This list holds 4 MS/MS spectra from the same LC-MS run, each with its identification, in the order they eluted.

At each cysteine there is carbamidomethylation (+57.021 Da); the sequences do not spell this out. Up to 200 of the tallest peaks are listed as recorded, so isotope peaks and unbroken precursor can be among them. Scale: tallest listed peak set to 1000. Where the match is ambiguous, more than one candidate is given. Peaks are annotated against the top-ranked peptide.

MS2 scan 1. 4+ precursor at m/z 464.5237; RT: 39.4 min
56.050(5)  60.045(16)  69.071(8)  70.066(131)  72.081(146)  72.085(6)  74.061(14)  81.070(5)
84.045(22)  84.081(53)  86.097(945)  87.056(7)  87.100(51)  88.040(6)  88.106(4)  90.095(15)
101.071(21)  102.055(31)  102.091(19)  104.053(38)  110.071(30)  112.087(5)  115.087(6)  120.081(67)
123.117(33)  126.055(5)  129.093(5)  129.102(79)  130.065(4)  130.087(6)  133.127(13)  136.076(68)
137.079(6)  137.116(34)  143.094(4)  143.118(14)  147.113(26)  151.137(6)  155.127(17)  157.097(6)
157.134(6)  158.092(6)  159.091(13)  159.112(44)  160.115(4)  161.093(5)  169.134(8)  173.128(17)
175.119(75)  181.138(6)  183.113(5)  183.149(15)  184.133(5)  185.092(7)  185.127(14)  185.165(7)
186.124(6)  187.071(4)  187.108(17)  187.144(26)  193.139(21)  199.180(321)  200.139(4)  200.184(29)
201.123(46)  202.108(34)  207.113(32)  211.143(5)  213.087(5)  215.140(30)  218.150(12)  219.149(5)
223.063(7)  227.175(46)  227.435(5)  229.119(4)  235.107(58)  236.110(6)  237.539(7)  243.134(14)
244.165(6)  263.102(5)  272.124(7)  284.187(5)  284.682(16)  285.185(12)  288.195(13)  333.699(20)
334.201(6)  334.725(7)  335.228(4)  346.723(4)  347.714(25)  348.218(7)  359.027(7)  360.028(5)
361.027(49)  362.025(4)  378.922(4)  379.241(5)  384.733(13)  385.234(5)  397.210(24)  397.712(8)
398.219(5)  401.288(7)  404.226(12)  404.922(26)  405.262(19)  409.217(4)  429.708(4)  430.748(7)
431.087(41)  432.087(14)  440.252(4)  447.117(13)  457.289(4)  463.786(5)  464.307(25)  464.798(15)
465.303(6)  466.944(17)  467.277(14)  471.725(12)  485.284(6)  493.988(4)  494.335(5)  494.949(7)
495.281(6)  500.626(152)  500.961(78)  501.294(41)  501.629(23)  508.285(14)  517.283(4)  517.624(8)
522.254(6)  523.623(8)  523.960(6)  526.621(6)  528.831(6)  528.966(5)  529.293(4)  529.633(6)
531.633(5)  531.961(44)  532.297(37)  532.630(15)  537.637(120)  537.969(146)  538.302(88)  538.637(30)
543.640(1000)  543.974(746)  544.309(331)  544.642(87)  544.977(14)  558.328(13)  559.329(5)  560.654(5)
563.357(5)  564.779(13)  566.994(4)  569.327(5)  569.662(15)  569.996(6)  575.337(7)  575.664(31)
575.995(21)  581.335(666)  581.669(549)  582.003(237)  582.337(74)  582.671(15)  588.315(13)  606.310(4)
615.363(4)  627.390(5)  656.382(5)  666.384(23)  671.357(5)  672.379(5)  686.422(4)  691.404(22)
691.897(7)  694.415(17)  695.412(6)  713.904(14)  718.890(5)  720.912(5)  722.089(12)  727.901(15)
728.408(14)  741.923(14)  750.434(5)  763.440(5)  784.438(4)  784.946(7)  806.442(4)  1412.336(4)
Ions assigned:
543.640 → y13^3
86.097 → imm L/I
543.974 → y13^3 isotope
581.335 → y14^3
581.669 → y14^3 isotope
544.309 → y13^3 2nd isotope
199.180 → a2
582.003 → y14^3 2nd isotope
500.626 → y12^3
544.642 → y13^3 3rd isotope
500.961 → y12^3 isotope
175.119 → y1
582.337 → y14^3 3rd isotope
84.081 → imm K-17
87.100 → imm L/I isotope
227.175 → b2
501.294 → y12^3 2nd isotope
102.055 → imm E
215.140 → internal-IE-28
200.184 → a2 isotope
404.922 → y9^3
501.629 → y12^3 3rd isotope
691.404 → y11-17^2
84.045 → imm E-18
466.944 → y11^3
727.901 → b12^2
74.061 → imm T
728.408 → b12^2 isotope
243.134 → internal-IE
741.923 → y12-17^2
467.277 → y11^3 isotope
401.288 → y3
784.946 → b13^2 isotope
528.831 → y8^2
158.092 → y1-17
112.087 → imm R-17
718.890 → b12-18^2
750.434 → y12^2
784.438 → b13^2
806.442 → y13-17^2
187.071 → internal-GE
Best candidate: LIETGERERLKELLR
Confidence: high, 85%
Close rivals: none
Elemental formula: C80H143N25O25

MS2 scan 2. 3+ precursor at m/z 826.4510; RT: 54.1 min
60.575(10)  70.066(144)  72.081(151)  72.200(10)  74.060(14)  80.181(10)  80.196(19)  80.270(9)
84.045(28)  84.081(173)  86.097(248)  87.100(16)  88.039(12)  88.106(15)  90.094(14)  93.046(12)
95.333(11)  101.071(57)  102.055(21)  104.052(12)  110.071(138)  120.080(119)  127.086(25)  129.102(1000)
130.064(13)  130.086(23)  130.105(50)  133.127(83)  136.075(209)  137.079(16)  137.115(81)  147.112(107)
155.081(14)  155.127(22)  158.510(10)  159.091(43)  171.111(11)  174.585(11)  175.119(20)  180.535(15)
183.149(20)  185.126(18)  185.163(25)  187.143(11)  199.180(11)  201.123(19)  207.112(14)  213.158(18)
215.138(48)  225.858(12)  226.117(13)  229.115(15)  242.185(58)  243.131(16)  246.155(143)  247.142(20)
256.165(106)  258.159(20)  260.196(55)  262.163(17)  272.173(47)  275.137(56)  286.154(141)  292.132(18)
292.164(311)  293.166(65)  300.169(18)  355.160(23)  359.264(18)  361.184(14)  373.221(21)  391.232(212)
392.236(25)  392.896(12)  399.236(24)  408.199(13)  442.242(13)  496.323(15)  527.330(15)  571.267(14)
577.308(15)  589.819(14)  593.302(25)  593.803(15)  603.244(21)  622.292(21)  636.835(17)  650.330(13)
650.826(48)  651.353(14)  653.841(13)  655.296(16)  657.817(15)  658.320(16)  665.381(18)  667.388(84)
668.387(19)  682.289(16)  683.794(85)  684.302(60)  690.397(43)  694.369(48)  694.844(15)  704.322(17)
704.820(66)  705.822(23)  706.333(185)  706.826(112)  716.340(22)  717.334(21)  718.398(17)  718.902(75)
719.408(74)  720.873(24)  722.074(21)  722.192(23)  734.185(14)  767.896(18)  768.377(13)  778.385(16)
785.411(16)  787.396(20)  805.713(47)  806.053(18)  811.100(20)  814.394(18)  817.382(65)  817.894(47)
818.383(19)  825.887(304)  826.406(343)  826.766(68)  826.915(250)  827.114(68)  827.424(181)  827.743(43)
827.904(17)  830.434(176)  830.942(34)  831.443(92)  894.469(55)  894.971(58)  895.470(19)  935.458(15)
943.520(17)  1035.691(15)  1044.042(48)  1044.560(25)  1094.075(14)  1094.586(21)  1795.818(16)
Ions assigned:
129.102 → y1-18
292.164 → b2
86.097 → imm L/I
391.232 → b3
136.075 → imm Y
830.434 → y15^2
84.081 → imm K-17
72.081 → imm V
70.066 → imm P
110.071 → imm H
120.080 → imm F
147.112 → y1
667.388 → y6
293.166 → b2 isotope
242.185 → y2-18
894.971 → y16^2 isotope
101.071 → imm Q
275.137 → b2-17
260.196 → y2
894.469 → y16^2
130.105 → y1-18 isotope
694.369 → b12^2
1044.042 → y18^2
159.091 → imm W
690.397 → b5
830.942 → y15^2 isotope
84.045 → imm E-18
392.236 → b3 isotope
399.236 → internal-VWI
130.086 → y1-17
355.160 → internal-PGAE
102.055 → imm E
373.221 → b3-18
668.387 → y6 isotope
895.470 → y16^2 2nd isotope
767.896 → b13^2
359.264 → y3
943.520 → y8
137.079 → imm Y isotope
87.100 → imm L/I isotope
527.330 → internal-KVWI
577.308 → b4
496.323 → y4
74.060 → y1^2
408.199 → internal-GNHV
226.117 → internal-PGA
Best candidate: YKVWIKPGAEQSFLYGNHVLK
Confidence: very high, 99%
Close rivals: none
Elemental formula: C119H177N29O29

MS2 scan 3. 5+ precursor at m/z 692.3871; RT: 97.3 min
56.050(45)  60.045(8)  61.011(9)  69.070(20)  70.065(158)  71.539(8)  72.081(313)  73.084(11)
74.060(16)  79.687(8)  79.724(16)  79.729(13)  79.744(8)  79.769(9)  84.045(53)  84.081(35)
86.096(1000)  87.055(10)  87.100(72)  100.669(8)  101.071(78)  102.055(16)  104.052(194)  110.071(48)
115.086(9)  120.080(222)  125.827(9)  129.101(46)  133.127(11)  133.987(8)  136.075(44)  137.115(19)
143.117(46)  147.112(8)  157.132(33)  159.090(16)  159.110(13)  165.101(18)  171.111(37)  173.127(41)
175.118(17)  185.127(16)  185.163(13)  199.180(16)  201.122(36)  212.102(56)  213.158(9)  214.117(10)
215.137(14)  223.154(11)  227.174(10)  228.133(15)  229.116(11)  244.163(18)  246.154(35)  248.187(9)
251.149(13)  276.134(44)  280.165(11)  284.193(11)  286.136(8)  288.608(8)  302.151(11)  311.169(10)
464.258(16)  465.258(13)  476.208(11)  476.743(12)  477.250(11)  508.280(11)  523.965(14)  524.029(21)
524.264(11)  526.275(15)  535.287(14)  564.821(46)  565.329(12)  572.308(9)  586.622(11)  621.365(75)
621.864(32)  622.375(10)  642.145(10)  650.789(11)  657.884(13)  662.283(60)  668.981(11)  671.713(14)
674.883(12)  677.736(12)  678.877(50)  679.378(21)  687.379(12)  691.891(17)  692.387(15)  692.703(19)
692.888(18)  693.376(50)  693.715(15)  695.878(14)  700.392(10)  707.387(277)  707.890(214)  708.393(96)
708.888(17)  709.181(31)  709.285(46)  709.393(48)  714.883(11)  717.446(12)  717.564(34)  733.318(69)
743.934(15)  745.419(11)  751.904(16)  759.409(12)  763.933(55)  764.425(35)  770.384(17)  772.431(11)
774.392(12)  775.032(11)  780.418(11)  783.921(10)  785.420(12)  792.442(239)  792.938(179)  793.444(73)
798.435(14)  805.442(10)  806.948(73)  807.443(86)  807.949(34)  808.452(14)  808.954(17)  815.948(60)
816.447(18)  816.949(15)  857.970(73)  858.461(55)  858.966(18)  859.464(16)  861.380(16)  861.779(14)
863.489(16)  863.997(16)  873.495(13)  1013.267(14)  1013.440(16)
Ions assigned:
86.096 → imm L/I
72.081 → imm V
707.387 → y12^2
792.442 → y14^2
707.890 → y12^2 isotope
104.052 → imm M
792.938 → y14^2 isotope
70.065 → imm P
708.393 → y12^2 2nd isotope
807.443 → b16-17^2
101.071 → imm Q
621.365 → y10^2
793.444 → y14^2 2nd isotope
806.948 → b16-18^2
857.970 → y15^2
87.100 → imm L/I isotope
815.948 → b16^2
763.933 → y13^2
84.045 → imm E-18
678.877 → y11^2
110.071 → imm H
564.821 → y9^2
143.117 → internal-GL-28
173.127 → internal-SL-28
171.111 → internal-GL
201.122 → internal-SL
84.081 → imm K-17
807.949 → b16-17^2 isotope
157.132 → a2
621.864 → y10^2 isotope
679.378 → y11^2 isotope
816.447 → b16^2 isotope
175.118 → y1
808.954 → b16-17^2 3rd isotope
159.090 → imm W
863.997 → b17-18^2 isotope
102.055 → imm E
863.489 → b17-18^2
464.258 → b5
74.060 → imm T
199.180 → internal-II-28
185.127 → b2
743.934 → b14^2
816.949 → b16^2 2nd isotope
228.133 → internal-VQ
808.452 → b16-17^2 2nd isotope
215.137 → internal-LT
185.163 → internal-VL-28
657.884 → b12^2
229.116 → internal-DI
73.084 → imm V isotope
772.431 → b15^2
280.165 → y4^2
302.151 → internal-LMG
508.280 → y8^2
227.174 → internal-II
783.921 → y14-17^2
572.308 → y15^3
213.158 → internal-VL
286.136 → internal-LGD
60.045 → imm S
Best candidate: ALAAHPWKVQVLTAGSLMGLGDIISQQLVERR
Confidence: very high, 99%
Close rivals: none
Elemental formula: C154H257N45O43S

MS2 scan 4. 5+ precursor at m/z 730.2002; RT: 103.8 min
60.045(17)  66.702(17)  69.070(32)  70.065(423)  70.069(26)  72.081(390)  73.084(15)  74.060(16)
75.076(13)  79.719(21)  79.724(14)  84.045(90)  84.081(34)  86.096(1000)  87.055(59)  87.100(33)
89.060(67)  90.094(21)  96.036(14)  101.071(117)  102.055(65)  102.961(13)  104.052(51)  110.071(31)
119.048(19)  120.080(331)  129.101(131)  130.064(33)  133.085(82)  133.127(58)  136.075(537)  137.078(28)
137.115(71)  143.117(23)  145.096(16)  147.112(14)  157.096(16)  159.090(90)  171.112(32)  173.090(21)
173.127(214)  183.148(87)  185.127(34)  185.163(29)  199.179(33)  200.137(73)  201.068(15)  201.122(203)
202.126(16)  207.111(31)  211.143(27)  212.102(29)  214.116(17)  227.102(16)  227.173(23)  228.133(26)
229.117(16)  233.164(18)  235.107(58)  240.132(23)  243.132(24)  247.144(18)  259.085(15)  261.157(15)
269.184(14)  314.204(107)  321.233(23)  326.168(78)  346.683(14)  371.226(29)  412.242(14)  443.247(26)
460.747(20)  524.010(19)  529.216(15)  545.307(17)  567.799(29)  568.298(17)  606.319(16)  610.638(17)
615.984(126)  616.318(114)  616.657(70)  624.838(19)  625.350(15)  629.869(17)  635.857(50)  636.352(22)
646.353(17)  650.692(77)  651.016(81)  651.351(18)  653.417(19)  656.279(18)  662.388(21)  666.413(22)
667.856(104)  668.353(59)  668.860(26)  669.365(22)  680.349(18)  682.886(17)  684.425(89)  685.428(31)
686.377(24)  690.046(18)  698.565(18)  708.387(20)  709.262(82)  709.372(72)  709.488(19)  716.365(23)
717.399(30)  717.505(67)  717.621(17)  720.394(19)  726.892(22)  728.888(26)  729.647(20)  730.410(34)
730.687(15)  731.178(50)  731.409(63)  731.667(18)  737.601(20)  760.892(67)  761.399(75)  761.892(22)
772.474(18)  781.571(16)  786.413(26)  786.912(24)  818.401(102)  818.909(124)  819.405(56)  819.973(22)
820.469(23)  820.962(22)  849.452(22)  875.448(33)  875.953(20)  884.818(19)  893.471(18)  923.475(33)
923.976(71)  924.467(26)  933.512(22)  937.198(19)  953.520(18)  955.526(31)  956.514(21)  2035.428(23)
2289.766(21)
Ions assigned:
86.096 → imm L/I
136.075 → imm Y
70.065 → imm P
72.081 → imm V
120.080 → imm F
173.127 → a2
201.122 → b2
615.984 → y15^3
818.909 → y13^2 isotope
616.318 → y15^3 isotope
314.204 → b3
667.856 → y11^2
818.401 → y13^2
159.090 → imm W
84.045 → imm E-18
684.425 → b6
183.148 → internal-IP-28
326.168 → internal-PLD
761.399 → y12^2 isotope
200.137 → internal-AK
923.976 → y15^2 isotope
616.657 → y15^3 2nd isotope
760.892 → y12^2
102.055 → imm E
668.353 → y11^2 isotope
235.107 → internal-AY
819.405 → y13^2 2nd isotope
104.052 → imm M
635.857 → y11-64^2
84.081 → imm K-17
87.100 → imm L/I isotope
199.179 → internal-LI-28
923.475 → y15^2
685.428 → b6 isotope
207.111 → internal-AY-28
371.226 → internal-IEK
567.799 → y9^2
137.078 → imm Y isotope
211.143 → internal-IP
443.247 → b4
668.860 → y11^2 2nd isotope
786.413 → y13-64^2
243.132 → internal-IE
786.912 → y13-64^2 isotope
820.469 → b15^2 isotope
227.173 → internal-LI
666.413 → b6-18
669.365 → y11^2 3rd isotope
819.973 → b15^2
173.090 → internal-TA
460.747 → y7^2
233.164 → internal-LF-28
60.045 → a1
568.298 → y9^2 isotope
145.096 → internal-TA-28
202.126 → b2 isotope
74.060 → imm T
227.102 → internal-PE
229.117 → internal-LD
261.157 → internal-LF
73.084 → imm V isotope
Best candidate: SLIEKIPTAKPELFAYPLDWSIVDSILM(ox)ERR
Confidence: high, 90%
Close rivals: none
Elemental formula: C168H268N40O48S

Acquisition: This sample is of Homo sapiens origin. Sample details: strain: U2OS; material: cells; method: SILAC labelling, Q Exactive. Protease: trypsin. Fragmented by HCD.